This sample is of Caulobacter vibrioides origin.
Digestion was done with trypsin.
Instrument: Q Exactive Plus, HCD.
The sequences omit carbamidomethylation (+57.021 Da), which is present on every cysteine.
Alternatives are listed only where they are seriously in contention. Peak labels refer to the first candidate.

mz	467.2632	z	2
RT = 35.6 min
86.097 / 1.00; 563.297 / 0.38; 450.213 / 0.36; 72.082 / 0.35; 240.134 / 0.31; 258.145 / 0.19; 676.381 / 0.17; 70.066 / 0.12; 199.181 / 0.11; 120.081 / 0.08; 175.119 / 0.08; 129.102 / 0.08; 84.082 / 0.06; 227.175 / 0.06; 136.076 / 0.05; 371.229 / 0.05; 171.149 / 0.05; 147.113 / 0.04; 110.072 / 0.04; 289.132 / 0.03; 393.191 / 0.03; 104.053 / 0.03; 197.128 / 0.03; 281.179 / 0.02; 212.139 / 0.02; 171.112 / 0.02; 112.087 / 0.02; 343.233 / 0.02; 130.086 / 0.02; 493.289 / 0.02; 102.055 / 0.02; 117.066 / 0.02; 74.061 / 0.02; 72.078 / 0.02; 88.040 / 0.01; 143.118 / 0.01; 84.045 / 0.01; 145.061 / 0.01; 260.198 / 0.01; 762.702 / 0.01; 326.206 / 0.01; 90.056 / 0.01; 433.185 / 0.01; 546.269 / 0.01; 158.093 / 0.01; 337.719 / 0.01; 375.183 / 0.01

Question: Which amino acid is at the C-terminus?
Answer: R, that is, arginine.

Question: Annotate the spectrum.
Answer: 175.119 = y1 +R, 393.191 = y3 +SM, 450.213 = y4 +G, 563.297 = y5 +I, 676.381 = y6 +L, 145.061 = b2 +GS, 258.145 = b3 +L, 371.229 = b4 +L, 158.093 = y1-NH3, 289.132 = y2-NH3, 375.183 = y3-H2O, 433.185 = y4-NH3, 546.269 = y5-NH3, 240.134 = b3-H2O, 117.066 = a2, 343.233 = a4, 143.118 = IG-CO internal, 171.112 = IG internal, 199.181 = LL-CO internal, 227.175 = LL internal, 86.097 = Imm-L/I, 104.053 = Imm-M, 112.087 = Imm-R-NH3

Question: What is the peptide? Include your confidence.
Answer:
#1 GSLLIGSMR (firm)

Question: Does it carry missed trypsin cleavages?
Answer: There are none.